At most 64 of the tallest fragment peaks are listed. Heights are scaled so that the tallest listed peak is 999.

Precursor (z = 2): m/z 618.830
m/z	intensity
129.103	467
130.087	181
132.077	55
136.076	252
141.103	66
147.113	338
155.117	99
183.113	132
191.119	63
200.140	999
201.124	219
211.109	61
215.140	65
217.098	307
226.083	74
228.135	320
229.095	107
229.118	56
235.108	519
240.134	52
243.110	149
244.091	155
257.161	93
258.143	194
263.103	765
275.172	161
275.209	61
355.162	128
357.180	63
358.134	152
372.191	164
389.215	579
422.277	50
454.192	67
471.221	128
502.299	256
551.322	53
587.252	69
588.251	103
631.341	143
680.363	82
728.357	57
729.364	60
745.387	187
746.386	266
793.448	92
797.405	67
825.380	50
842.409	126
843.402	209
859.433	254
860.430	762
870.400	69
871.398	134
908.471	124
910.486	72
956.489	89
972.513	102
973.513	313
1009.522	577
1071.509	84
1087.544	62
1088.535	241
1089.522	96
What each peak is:
y1	147.11
y2	275.21
y3	422.28
y4	551.32
y5	680.36
y6	793.45
y7	908.47
y8	1009.52
b2	228.14
y1-H2O	129.10
y1-NH3	130.09
b2-NH3	211.11
a2	200.14
Candidates:
- NITDIEEFKK: high
Modifications: none; Bonds covered: 8 of 9; Measured neutral mass: 1235.645 Da; Peptide ends: one end was not made by the enzyme; Residues whose order the peaks leave open: N1-I2

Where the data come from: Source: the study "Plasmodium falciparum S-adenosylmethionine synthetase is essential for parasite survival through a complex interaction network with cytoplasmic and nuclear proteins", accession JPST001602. Sample details: organism: Plasmodium falciparum; strain: NF54; extract: streptavidin pull-down of biotinylated proteins; method: nanoLC-MS/MS Orbitrap Exploris 480 DDA positive mode. The proteins were cleaved with trypsin. Precursors were fragmented using HCD.